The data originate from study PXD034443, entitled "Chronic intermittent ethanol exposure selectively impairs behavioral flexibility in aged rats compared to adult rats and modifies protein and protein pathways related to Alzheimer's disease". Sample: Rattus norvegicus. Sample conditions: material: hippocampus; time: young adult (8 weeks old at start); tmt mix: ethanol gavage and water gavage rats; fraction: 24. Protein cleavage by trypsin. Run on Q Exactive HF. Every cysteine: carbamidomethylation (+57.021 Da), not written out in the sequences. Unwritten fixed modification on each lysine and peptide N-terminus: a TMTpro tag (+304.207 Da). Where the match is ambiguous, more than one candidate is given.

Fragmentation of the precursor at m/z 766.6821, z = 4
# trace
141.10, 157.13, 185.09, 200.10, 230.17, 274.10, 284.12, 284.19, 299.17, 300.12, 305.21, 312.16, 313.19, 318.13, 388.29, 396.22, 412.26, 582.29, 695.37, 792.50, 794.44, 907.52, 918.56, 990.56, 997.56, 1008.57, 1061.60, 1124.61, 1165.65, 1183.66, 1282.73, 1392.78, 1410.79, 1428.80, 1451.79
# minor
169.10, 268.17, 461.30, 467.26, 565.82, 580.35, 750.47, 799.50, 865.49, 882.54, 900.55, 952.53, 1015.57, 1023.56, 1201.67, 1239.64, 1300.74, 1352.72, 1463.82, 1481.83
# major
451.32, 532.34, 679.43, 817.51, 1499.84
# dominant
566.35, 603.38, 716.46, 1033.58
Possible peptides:
1. GVAALTTDPAVQAIVLDTASDALDK 99%
Modified residues: only the fixed ones
Monoisotopic mass: 3062.6996 Da
Precursor mass error: -0.1 ppm
Explained intensity: 89%
Neutral mass: 3062.699 Da
Residues the ladder does not order: G1-V2, P9-A10
Fragment matches: 141.10 int PA-CO, 169.10 int PA, 200.10 int QA, 268.17 int PAV, 274.10 int ASD, 284.12 int DPA, 299.17 int AVQ, 300.12 int TTD-H2O, 305.21 intact tag, 313.19 int QAI, 318.13 int TTD, 396.22 int PAVQ, 412.26 int VQAI, 451.32 y1, 461.30 b2, 467.26 int PAVQA, 532.34 b3, 566.35 y2, 580.35 int PAVQAI, 603.38 b4, 679.43 y3, 716.46 b5, 750.47 y4, 799.50 b6-H2O, 817.51 b6, 865.49 y5, 900.55 b7-H2O, 918.56 b7, 952.53 y6, 1015.57 b8-H2O, 1023.56 y7, 1033.58 b8, 1124.61 y8, 1183.66 b10-H2O, 1201.67 b10, 1239.64 y9, 1282.73 b11-H2O, 1300.74 b11, 1352.72 y10, 1410.79 b12-H2O, 1428.80 b12, 1451.79 y11, 1481.83 b13-H2O, 1499.84 b13